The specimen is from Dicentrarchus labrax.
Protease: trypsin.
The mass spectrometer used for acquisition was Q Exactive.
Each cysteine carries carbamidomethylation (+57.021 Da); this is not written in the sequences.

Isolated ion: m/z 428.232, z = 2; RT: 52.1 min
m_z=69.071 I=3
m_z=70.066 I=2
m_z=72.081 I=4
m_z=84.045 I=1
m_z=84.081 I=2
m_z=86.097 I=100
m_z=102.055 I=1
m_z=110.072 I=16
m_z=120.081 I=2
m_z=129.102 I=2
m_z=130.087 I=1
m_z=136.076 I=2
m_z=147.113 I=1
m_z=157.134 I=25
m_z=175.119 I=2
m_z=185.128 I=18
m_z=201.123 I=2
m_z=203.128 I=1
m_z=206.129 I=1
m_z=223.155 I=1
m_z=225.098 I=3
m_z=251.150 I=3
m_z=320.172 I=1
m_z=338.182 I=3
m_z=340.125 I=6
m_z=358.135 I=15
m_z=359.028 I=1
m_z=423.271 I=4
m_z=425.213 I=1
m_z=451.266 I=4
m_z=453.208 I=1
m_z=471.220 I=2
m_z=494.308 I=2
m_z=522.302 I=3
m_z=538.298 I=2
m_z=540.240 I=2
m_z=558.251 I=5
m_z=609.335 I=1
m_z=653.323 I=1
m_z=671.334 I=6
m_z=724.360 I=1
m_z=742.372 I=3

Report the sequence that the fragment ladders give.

The precursor sits at m/z 428.232 with charge 2+, so the neutral mass is 854.449 Da.

Here is the y series, read from the C-terminus and starting from water plus a proton (19.018):
y? 358.135: +339.117 = a gap, left open
y? 471.220: +113.085 = L/I
y? 558.251: +87.031 = S
y? 671.334: +113.083 = L/I
y? 742.372: +71.038 = A
Gap between the last y ion and the whole peptide (MH+): 113.08 = L/I

That gives LALSL<gap 339.117>; these steps do not settle the rest. L stands for leucine or isoleucine, which have the same mass.

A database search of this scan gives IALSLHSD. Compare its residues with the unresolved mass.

339.117: HSD, 339.118 by calculation
The whole peptide comes to 854.450 Da, against 854.449 measured.

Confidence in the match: 0.99
Peak labels: Imm-L/I 86.097, Imm-H 110.072, a2+ 157.134, b2+ 185.128, internal LS 201.123, internal LH-CO 223.155, internal HS 225.098, internal LH 251.150, internal SLH-H2O 320.172, internal SLH 338.182, y3-H2O+ 340.125, y3+ 358.135, internal SLHS 425.213, internal LSLH 451.266, y4-H2O+ 453.208, y4+ 471.220, y5-H2O+ 540.240, y5+ 558.251, y6-H2O+ 653.323, y6+ 671.334, y7-H2O+ 724.360, y7+ 742.372